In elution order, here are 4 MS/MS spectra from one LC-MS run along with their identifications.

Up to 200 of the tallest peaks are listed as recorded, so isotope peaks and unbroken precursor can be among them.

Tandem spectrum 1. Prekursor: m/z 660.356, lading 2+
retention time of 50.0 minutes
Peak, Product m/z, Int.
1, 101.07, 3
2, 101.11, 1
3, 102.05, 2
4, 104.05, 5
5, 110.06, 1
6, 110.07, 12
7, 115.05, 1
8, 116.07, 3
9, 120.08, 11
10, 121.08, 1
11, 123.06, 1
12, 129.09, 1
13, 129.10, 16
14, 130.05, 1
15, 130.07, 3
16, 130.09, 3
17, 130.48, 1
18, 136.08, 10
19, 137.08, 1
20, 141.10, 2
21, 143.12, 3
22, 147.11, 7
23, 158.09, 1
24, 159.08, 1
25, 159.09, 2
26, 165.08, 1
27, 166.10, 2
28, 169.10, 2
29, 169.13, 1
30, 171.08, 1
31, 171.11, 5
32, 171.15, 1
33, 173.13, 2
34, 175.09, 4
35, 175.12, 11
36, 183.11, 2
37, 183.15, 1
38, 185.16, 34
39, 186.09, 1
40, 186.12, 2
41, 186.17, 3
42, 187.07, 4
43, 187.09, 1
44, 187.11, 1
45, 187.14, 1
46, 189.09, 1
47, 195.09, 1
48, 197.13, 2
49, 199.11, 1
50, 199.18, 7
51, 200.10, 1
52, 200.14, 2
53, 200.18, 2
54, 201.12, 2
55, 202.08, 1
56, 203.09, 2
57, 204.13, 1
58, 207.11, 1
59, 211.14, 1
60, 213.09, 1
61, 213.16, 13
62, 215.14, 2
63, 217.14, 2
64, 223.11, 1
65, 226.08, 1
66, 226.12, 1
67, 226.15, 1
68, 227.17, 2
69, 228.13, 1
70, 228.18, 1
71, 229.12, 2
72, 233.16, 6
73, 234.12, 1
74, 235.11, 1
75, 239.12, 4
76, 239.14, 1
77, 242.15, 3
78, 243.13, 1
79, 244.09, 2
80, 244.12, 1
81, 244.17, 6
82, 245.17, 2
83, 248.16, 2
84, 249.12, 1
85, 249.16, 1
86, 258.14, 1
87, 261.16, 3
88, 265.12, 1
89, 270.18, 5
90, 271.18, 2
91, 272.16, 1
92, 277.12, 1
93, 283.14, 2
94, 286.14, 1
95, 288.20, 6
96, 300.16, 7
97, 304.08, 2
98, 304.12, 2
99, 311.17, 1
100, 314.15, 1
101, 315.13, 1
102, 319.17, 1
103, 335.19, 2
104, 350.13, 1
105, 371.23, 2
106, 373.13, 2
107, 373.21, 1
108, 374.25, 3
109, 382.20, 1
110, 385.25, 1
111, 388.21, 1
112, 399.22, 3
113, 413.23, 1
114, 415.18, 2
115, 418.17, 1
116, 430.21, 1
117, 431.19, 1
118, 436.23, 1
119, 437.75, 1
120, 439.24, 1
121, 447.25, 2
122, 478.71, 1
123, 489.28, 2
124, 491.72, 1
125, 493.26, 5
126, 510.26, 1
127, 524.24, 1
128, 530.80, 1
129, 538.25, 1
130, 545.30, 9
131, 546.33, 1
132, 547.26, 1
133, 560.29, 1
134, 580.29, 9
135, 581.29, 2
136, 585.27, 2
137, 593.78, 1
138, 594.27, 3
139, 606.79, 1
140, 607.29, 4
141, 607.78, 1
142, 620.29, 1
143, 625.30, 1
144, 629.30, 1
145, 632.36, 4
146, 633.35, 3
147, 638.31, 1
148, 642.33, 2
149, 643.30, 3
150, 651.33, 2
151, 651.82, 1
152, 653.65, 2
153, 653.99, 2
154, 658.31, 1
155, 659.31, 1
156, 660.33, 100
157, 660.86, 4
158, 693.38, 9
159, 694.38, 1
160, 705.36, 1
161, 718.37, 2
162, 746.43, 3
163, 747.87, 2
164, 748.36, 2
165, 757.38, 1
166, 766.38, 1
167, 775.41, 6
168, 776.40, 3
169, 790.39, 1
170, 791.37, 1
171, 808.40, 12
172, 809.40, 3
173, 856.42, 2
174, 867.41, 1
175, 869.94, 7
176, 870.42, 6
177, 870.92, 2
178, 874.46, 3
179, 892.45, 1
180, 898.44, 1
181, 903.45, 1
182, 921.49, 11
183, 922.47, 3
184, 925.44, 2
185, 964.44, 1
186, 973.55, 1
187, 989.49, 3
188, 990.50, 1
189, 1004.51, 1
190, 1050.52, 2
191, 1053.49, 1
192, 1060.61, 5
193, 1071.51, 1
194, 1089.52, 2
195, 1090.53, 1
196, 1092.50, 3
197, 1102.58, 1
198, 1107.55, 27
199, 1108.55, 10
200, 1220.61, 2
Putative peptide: VLGELDLSGTSTK - secure, 99%
Explained intensity: 28%; Order not fixed by the main ion series: V1-L2, G9-T10
Peak identities:
185.16,a2
1107.55,y11
129.10,y1-H2O
213.16,b2
808.40,y8
921.49,y9
1108.55,y11 13C
693.38,y7
580.29,y6
147.11,y1
300.16,internal LGE
493.26,y5
270.18,b3
130.09,y1-NH3
186.17,a2 13C
102.05,immonium E
581.29,y6 13C
335.19,y3
248.16,y2
790.39,y8-H2O
101.11,immonium K
694.38,y7 13C
258.14,internal LSG

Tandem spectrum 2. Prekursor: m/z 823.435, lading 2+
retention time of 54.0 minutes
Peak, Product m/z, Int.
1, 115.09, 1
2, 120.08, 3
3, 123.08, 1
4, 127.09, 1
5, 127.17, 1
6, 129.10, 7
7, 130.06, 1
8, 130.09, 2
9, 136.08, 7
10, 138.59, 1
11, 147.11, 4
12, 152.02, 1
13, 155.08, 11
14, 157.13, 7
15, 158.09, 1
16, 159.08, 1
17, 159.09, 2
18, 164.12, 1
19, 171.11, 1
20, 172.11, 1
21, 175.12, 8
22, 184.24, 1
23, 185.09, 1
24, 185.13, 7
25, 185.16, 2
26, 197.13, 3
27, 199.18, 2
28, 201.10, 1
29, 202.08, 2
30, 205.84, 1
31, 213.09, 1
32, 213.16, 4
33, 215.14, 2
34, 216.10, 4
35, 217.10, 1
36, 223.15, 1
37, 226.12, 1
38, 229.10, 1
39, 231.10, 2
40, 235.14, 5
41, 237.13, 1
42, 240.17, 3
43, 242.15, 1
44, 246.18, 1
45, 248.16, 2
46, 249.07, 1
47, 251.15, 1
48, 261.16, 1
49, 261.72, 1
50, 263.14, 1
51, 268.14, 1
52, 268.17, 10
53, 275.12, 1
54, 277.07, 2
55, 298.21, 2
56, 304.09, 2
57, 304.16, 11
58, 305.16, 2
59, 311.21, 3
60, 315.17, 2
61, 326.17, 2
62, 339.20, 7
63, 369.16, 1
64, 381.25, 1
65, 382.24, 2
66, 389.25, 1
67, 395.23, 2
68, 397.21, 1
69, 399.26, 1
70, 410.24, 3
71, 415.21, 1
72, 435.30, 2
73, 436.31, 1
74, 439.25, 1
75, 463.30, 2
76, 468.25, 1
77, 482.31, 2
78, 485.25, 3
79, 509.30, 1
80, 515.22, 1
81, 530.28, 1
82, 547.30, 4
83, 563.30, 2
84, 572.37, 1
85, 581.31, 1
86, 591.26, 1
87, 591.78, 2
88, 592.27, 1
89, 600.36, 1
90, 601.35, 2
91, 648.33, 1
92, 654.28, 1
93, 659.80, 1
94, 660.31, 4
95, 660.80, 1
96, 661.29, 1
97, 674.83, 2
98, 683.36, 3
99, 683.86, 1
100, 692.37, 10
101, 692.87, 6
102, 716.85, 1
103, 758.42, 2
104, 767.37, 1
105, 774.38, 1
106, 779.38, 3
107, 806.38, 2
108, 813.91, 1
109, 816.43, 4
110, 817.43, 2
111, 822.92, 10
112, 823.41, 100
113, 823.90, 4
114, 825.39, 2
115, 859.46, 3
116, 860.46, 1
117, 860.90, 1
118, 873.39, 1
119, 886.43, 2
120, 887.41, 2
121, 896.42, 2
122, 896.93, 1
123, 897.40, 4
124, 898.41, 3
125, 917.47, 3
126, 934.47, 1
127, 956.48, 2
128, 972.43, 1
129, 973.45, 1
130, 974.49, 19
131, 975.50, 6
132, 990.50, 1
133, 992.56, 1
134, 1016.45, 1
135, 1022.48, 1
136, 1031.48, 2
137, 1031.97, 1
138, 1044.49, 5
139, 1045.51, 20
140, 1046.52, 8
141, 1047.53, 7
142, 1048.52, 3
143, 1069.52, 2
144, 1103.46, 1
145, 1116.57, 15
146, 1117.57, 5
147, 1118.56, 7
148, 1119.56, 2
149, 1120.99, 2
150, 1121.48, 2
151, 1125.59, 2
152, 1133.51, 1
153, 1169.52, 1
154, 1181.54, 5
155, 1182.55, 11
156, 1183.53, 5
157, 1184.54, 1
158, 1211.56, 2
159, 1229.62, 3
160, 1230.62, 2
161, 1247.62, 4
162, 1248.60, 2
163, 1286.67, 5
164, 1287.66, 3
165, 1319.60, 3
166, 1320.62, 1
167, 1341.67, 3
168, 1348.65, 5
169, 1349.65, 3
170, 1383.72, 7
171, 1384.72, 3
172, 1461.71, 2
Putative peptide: AILTEAGMTFEHVVK - probable, 90%
Explained intensity: 11%; Order not fixed by the main ion series: A1-I2, A6-G7, F10-E11, H12-V13
Peak identities:
157.13,a2
1118.56,y10
185.13,b2
129.10,y1-H2O
1348.65,y12
147.11,y1
1247.62,y11
859.46,y7
1349.65,y12 13C
120.08,immonium F
1119.56,y10 13C
298.21,b3
482.31,y4
130.09,y1-NH3
758.42,y6
674.83,y12 2+
399.26,b4
990.50,y8
381.25,b4-H2O
860.46,y7 13C
246.18,y2
Apparently also in the isolation window: VYPGLAAGTYTYTLR [z=2] - y1 175.12, b2 263.14, y3 389.25, y6 816.43, y7 917.47, y8 974.49, y10 1116.57, y12 1286.67, y13 1383.72

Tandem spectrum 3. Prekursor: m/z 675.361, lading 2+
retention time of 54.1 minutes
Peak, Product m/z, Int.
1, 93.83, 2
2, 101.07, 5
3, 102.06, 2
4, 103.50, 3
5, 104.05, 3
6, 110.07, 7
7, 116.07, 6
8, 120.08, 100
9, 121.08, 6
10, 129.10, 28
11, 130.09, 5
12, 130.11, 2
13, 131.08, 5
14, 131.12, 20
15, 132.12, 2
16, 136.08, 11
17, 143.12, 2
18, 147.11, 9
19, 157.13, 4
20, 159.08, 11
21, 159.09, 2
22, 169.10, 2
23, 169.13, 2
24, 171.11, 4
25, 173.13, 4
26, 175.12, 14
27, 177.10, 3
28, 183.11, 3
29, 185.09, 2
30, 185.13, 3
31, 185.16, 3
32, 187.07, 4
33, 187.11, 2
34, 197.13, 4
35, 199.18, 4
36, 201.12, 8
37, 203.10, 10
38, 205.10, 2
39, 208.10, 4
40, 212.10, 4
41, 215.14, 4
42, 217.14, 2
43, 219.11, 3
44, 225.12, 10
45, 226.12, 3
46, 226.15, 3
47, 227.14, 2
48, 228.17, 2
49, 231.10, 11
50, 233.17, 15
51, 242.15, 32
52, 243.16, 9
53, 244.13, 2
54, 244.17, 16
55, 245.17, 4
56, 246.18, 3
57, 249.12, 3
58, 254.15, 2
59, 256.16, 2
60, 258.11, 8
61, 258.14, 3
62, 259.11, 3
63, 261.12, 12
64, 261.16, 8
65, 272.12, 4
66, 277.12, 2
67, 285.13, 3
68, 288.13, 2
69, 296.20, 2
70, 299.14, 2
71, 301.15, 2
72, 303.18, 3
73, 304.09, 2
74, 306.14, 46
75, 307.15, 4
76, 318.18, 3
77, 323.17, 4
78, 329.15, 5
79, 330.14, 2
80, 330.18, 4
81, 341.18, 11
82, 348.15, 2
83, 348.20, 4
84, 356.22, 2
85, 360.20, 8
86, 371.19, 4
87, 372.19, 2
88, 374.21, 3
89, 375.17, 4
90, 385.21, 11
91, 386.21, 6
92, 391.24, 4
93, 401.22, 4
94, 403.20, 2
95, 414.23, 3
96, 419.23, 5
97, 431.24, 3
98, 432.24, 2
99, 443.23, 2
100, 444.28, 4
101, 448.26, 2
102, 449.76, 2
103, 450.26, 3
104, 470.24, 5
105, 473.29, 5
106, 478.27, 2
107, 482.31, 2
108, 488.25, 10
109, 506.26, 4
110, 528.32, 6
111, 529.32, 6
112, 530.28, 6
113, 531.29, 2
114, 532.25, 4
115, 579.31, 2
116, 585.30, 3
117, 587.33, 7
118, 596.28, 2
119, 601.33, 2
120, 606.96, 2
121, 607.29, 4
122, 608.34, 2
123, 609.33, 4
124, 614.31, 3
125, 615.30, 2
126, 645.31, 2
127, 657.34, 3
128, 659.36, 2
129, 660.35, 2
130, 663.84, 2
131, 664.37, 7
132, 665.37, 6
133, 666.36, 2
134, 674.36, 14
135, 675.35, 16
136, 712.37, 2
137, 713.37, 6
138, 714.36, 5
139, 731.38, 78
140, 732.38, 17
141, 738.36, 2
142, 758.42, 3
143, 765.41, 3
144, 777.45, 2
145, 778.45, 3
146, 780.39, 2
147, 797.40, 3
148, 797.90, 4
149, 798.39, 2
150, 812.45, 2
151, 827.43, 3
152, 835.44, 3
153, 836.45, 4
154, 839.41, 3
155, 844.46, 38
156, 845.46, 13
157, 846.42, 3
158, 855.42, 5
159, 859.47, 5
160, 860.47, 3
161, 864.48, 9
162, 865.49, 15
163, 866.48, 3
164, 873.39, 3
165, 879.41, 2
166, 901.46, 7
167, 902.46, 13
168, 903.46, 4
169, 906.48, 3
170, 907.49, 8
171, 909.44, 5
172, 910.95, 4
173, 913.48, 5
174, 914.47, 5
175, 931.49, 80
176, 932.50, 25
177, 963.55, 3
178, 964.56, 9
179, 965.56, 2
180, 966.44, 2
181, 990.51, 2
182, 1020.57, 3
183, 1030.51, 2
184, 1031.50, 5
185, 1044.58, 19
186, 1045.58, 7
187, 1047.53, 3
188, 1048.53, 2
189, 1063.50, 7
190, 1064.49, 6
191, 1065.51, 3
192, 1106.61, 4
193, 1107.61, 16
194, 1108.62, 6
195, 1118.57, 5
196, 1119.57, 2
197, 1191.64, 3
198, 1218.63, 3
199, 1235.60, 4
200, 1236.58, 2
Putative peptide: SAFLSLGSNLGQR - secure, 99%
Explained intensity: 46%; Order not fixed by the main ion series: S1-A2, G7-S8
Peak identities:
120.08,immonium F
931.49,y9
731.38,y7
306.14,b3
844.46,y8
932.50,y9 13C
1044.58,y10
732.38,y7 13C
233.17,internal FL-CO
175.12,y1
845.46,y8 13C
159.08,b2
488.25,b5-H2O
201.12,internal LS
360.20,y3
261.16,internal FL
1045.58,y10 13C
587.33,y5
121.08,immonium F 13C
713.37,y7-H2O
101.07,immonium Q
473.29,y4
914.47,y9-NH3
913.48,y9-H2O
714.36,y7-NH3
419.23,b4
131.08,a2
307.15,b3 13C
391.24,a4
173.13,internal LS-CO
401.22,b4-H2O
506.26,b5
171.11,internal LG
258.14,internal SLG
1191.64,y11
827.43,y8-NH3
183.11,internal LS-H2O
657.34,y6-NH3
219.11,internal AF
303.18,y2
666.36,precursor-H2O 2+
478.27,a5
1030.51,b11-NH3
288.13,b3-H2O
601.33,b6-H2O
143.12,internal LG-CO

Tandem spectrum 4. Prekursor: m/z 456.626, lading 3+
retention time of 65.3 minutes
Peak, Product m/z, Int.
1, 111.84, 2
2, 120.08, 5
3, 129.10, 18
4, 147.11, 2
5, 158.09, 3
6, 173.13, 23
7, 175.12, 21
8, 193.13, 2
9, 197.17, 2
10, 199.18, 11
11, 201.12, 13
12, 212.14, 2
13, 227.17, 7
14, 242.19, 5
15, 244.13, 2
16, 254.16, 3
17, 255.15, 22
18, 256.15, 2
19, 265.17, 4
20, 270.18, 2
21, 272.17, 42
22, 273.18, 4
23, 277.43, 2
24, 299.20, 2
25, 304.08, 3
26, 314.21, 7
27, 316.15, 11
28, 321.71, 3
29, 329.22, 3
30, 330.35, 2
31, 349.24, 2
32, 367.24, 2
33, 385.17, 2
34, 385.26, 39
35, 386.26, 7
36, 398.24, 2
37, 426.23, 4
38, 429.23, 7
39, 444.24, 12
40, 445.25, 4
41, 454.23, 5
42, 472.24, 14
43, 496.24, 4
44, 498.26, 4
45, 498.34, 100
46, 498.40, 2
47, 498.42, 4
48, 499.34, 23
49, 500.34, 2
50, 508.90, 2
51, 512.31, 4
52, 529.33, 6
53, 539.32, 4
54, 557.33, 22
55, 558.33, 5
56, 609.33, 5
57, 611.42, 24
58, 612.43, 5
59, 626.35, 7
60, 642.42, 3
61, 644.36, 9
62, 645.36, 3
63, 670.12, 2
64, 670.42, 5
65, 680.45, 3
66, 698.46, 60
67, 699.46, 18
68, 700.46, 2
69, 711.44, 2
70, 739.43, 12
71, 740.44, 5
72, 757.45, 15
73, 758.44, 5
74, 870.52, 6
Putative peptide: IKSDIISILIPR - secure, 98%
Explained intensity: 83%; Order not fixed by the main ion series: I1-K2
Peak identities:
498.34,y4
698.46,y6
272.17,y2
385.26,y3
611.42,y5
499.34,y4 13C
173.13,internal IS-CO
557.33,b5
255.15,y2-NH3
175.12,y1
699.46,y6 13C
757.45,b7
201.12,internal IS
444.24,b4
739.43,b7-H2O
316.15,internal SDI
199.18,internal II-CO
314.21,internal IIS
429.23,internal SDII
227.17,internal II
386.26,y3 13C
870.52,b8
529.33,a5
242.19,b2
758.44,b7 13C
558.33,b5 13C
740.44,b7-H2O 13C
612.43,y5 13C
670.42,b6
273.18,y2 13C
539.32,b5-H2O
426.23,b4-H2O
445.25,b4 13C
642.42,a6
680.45,y6-H2O
158.09,y1-NH3
329.22,b3
254.16,y2-H2O
256.15,y2-NH3 13C
700.46,y6 13C2
193.13,y3 2+
367.24,y3-H2O
500.34,y4 13C2

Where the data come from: This one is from Maribacter sp. MAR_2009_72. Conditions of this sample: strain: MAR_2009_72 (DSM 29384); material: cells; medium: HaHa_100V with 0.3 g/L casamino acids; treatment: galactose; dose: 2 g/L; time: harvest at OD600 0.25. Proteins were subjected to digestion with trypsin. Run on Q Exactive HF, fragmented with HCD.